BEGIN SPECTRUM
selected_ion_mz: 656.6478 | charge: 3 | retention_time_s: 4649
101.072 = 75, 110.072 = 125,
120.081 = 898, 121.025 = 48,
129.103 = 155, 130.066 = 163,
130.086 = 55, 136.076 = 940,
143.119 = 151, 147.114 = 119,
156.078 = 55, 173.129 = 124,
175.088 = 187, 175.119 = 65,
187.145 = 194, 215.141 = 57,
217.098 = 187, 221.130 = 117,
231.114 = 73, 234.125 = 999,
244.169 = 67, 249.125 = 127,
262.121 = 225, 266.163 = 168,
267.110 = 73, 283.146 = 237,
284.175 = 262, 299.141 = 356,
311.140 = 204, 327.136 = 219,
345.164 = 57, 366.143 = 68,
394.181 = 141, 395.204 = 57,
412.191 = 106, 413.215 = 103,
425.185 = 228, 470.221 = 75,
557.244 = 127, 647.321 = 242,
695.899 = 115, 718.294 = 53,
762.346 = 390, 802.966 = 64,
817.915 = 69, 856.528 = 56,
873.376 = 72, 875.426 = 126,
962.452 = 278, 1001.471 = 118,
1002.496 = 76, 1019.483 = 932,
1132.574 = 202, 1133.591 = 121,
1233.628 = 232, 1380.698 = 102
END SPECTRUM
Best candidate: NFYYFTIGSIDSFEHK, probability 99%
Calculated mass: 1966.9101 Da
Explained intensity: 82%
Cleavages seen: 13 of 15
Source protein: Mitochondrial inner membrane m-AAA protease component YTA12 (YTA12, P40341)
Location: 250-265
Neutral mass: 1966.922 Da
Ions assigned: 147.114 = y1 | 284.175 = y2 | 413.215 = y3 | 647.321 = y5 | 762.346 = y6 | 875.426 = y7 | 962.452 = y8 | 1019.483 = y9 | 1132.574 = y10 | 1233.628 = y11 | 1380.698 = y12 | 262.121 = b2 | 425.185 = b3 | 129.103 = y1-H2O | 130.086 = y1-NH3 | 266.163 = y2-H2O | 395.204 = y3-H2O | 1001.471 = y9-H2O | 718.294 = b5-NH3 | 234.125 = a2 | 187.145 = int. TI-CO | 215.141 = int. TI | 221.130 = int. FT-CO | 231.114 = int. FT-H2O | 249.125 = int. FT | 267.110 = int. EH | 283.146 = int. FY-CO | 299.141 = int. YY-CO | 311.140 = int. FY | 327.136 = int. YY | 394.181 = int. YFT-H2O | 412.191 = int. YFT | 110.072 = imm. H | 120.081 = imm. F | 136.076 = imm. Y

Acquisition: This one is from Saccharomyces cerevisiae. Sample details: material: mitochondria; genotype: fmp40 deletion; method: Orbitrap Exploris 480, DDA positive mode. Cleavage enzyme: trypsin. Fragmentation was done with HCD.